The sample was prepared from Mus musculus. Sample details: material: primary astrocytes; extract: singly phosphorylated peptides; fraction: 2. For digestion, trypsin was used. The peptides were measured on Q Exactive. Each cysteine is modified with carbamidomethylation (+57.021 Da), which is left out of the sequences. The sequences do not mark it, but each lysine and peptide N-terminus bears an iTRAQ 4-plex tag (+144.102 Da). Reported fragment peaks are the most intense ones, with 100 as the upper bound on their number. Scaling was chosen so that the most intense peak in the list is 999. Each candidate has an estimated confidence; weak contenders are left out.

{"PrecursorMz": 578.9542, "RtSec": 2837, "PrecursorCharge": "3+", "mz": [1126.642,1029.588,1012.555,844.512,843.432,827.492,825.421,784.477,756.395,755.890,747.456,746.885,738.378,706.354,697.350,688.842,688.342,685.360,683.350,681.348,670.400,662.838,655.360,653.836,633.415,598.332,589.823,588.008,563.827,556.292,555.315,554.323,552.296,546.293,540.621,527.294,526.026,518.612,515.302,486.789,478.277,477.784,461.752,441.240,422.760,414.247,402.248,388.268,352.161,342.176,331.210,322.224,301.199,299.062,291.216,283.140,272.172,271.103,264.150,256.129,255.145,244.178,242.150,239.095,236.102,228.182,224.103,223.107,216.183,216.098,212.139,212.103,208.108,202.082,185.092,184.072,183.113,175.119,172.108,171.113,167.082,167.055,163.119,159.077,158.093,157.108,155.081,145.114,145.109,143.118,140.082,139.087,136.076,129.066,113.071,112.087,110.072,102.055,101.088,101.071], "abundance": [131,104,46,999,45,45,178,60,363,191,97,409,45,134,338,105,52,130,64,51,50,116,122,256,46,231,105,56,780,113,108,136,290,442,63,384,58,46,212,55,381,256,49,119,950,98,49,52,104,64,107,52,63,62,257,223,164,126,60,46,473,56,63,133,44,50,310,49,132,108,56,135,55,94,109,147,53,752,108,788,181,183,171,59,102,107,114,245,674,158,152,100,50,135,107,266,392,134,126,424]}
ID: VSPNNRS[Phospho]ASAPASPR
Assignment confidence: 70%
Close rivals: VS[Phospho]PNNRSASAPASPR (25%)
From protein: Catenin delta-2 (Ctnnd2, O35927)
Location: 1086-1100
Species: Mus musculus
Fragment matches for the first candidate:
- 175.119: y1+
- 145.109: whole tag
- 255.145: y2-NH3+
- 546.293: parent-H3PO4+++
- 527.294: y5+
- 756.395: y8+
- 697.350: y14-H3PO4++
- 112.087: Imm-R-NH3
- 653.836: y13-H3PO4++
- 598.332: y6+
- 825.421: y9-H3PO4+
- 272.172: y2+
- 216.183: a1+
- 685.360: y7+
- 441.240: b7-H3PO4++
- 157.108: y1-H2O+
- 331.210: b2+
- 158.093: y1-NH3+
- 342.176: y3-NH3+
- 683.350: b13-H3PO4++
- 264.150: y5++
- 244.178: b1+
- 256.129: int. SAP